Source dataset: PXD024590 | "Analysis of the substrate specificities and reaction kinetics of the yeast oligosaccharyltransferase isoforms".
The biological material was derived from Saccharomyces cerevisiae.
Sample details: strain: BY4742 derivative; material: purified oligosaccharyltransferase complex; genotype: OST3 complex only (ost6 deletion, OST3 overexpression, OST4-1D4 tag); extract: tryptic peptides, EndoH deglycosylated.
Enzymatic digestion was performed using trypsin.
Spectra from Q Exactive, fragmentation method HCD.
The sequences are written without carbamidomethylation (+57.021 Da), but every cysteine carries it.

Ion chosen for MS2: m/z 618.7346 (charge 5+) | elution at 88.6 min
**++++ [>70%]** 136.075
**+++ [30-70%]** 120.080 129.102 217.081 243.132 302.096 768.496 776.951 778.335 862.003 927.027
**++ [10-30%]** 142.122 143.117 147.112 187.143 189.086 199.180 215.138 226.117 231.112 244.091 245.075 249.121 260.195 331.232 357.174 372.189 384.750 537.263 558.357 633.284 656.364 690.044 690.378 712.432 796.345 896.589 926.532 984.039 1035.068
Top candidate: EFLENYLLTDEGLEAVNKDKPLGAVALK
Posterior probability: 0.98
PTMs: none; Precursor error: +1.1 ppm; Share of listed intensity explained: 90%; Cleavages seen: 14 of 27; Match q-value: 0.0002; From protein: Maltose/maltodextrin-binding periplasmic protein (malE, P0AEX9); Location: 304-331; Observed mass: 3088.637 Da; Order taken from the database: E1-N5, G12-L13, A15-D19, P21-L22, G23-V25
Interpreted peaks: imm F 120.080; y1-18 129.102; imm Y 136.075; y1 147.112; internal-LT-28 187.143; internal-TD-28 189.086; internal-LT 215.138; internal-TD 217.081; internal-LE 243.132; internal-EN 244.091; internal-DE 245.075; a2 249.121; y2 260.195; internal-DEG 302.096; y3 331.232; internal-LEN 357.174; b3-18 372.189; y8^2 384.750; y6 558.357; b5 633.284; y19^3 656.364; y20^3 690.044; y20^3 iso1 690.378; y14^2 712.432; y8 768.496; y15^2 776.951; b6-18 778.335; b6 796.345; y17^2 862.003; y9 896.589; y18^2 926.532; y18^2 iso1 927.027; y19^2 984.039